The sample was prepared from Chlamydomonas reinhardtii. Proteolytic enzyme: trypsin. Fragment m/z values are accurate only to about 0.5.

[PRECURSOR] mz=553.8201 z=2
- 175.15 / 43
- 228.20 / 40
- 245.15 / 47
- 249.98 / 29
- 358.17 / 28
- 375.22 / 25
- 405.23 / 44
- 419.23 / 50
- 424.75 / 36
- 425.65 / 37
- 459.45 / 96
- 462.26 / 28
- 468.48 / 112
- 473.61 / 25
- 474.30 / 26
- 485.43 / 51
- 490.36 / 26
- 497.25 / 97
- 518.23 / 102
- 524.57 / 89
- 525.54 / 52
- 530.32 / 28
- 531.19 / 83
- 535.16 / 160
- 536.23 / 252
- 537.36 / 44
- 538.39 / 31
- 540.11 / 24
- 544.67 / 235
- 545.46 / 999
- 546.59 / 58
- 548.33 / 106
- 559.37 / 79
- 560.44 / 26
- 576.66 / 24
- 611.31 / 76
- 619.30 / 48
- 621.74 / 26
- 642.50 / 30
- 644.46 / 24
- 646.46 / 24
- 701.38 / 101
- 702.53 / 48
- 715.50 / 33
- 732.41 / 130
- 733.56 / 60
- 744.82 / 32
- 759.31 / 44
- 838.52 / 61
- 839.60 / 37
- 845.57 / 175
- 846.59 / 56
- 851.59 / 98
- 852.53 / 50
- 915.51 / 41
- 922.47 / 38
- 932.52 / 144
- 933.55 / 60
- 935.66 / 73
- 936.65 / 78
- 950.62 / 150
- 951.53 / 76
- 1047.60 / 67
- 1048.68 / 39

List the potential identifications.
RVYEALLSR - 0.99

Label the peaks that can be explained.
175.15 y1, 375.22 y3, 559.37 y5, 851.59 y7, 950.62 y8, 419.23 b3, 548.33 b4, 619.30 b5, 732.41 b6, 845.57 b7, 932.52 b8, 245.15 y2-NH3, 530.32 b4-H2O, 715.50 b6-NH3, 915.51 b8-NH3, 228.20 a2, 544.67 parent-H2O^2+, 560.44 y5 iso1, 733.56 b6 iso1, 846.59 b7 iso1, 852.53 y7 iso1, 951.53 y8 iso1